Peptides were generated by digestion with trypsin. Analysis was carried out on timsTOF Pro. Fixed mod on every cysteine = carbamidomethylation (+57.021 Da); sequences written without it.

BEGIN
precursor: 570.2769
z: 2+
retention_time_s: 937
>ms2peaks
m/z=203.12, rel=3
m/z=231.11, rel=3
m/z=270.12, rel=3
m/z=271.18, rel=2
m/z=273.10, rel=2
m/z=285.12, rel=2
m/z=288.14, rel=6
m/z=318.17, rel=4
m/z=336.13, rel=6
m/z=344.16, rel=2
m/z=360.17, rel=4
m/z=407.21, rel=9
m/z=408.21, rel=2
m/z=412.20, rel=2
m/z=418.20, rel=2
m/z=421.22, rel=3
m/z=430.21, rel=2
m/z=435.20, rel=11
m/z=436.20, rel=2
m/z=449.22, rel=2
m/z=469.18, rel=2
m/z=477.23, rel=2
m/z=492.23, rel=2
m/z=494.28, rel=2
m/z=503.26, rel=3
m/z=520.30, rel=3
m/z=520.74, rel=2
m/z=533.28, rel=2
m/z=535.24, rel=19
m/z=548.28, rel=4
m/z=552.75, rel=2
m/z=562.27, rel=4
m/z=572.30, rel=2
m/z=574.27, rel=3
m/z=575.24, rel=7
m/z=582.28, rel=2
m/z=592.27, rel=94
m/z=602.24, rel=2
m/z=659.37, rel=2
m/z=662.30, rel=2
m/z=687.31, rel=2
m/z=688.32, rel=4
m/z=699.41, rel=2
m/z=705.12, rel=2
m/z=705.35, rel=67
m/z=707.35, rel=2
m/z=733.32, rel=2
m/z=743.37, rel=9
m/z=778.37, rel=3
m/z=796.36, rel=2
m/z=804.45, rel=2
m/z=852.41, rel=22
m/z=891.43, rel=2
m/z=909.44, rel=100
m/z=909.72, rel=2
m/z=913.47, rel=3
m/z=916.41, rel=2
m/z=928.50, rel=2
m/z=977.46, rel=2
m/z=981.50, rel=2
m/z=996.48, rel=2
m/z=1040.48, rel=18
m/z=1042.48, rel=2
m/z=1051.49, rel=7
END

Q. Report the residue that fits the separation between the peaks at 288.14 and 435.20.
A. The peaks are 147.06 apart, matching phenylalanine (F) with residue mass 147.07.

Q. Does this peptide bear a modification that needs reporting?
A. None to report.

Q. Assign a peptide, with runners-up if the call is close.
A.
1. VMGFIGGTSDR, probability 99%

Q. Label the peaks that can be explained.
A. 203.12 -> a2, 231.11 -> b2, 270.12 -> b3-H2O, 288.14 -> b3, 418.20 -> y8-NH3++, 435.20 -> b4, 449.22 -> int(MGFI), 520.74 -> y10++, 535.24 -> y5, 548.28 -> b5, 575.24 -> y6-NH3, 592.27 -> y6, 688.32 -> y7-NH3, 705.35 -> y7, 852.41 -> y8, 891.43 -> y9-H2O, 909.44 -> y9, 1040.48 -> y10

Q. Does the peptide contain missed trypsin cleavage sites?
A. Zero missed sites.

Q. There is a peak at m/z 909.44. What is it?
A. The ion y9 gives the peak at m/z 909.44; it corresponds to the last 9 residues (GFIGGTSDR), charge 1+.

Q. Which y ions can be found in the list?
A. y5, y6, y7, y8, y9 and y10.